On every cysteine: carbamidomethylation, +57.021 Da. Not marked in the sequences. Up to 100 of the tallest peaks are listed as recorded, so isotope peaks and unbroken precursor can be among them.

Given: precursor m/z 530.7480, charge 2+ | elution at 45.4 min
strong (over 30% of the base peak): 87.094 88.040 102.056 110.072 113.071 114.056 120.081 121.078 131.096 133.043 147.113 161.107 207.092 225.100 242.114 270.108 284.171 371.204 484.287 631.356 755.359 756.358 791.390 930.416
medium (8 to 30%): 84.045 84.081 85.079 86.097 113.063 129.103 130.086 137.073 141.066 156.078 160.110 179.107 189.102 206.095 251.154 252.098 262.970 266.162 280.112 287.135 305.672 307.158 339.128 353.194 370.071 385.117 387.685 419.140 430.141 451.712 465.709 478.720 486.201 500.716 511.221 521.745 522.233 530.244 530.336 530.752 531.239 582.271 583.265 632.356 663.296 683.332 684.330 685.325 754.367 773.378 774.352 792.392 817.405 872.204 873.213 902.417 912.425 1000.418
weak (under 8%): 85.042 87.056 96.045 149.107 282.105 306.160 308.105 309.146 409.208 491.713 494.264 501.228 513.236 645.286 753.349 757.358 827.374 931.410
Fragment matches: 147.11 (y1 +K), 284.17 (y2 +H), 371.20 (y3 +S), 484.29 (y4 +L), 631.36 (y5 +F), 791.39 (y6 +C), 141.07 (b1 +[Delta:H(2)C(2)]-N), 270.11 (b2 +E), 430.14 (b3 +C), 129.10 (y1-H2O), 130.09 (y1-NH3), 266.16 (y2-H2O), 353.19 (y3-H2O), 773.38 (y6-H2O), 387.69 (y6-NH3 2+), 902.42 (y7-H2O), 451.71 (y7-H2O 2+), 252.10 (b2-H2O), 113.07 (a1), 242.11 (a2), 521.75 (precursor-H2O 2+), 522.23 (precursor-NH3 2+), 530.75 (precursor 2+), 225.10 (int. SH), 280.11 (int. CF-CO), 308.11 (int. CF), 84.05 (imm. E-H2O), 84.08 (imm. K-NH3), 86.10 (imm. L/I), 87.06 (imm. N), 102.06 (imm. E), 110.07 (imm. H), 120.08 (imm. F), 133.04 (imm. C(cam)), 632.36 (y5 iso1), 792.39 (y6 iso1)
Match: [Delta:H(2)C(2)]-NECFLSHK 0.90
Modified residues: an acetaldehyde adduct on the N-terminus | Theoretical neutral mass: 1059.4808 Da | Error: +0.6 ppm | Intensity explained: 50% | Bonds covered: 7 of 7 | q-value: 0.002 | Source protein: Albumin (ALB, P02769) | Protein positions: 123-130 | Neutral mass: 1059.481 Da | Stretches of unproven order: none

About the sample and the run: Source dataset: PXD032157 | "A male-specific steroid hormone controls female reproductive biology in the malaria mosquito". Sample species: Anopheles gambiae str. PEST. Conditions of this sample: material: female atrium (lower reproductive tract); treatment: none (virgin female); extract: pellet (insoluble fraction). The digest was prepared with trypsin. Instrument = Q Exactive HF; fragmentation = HCD.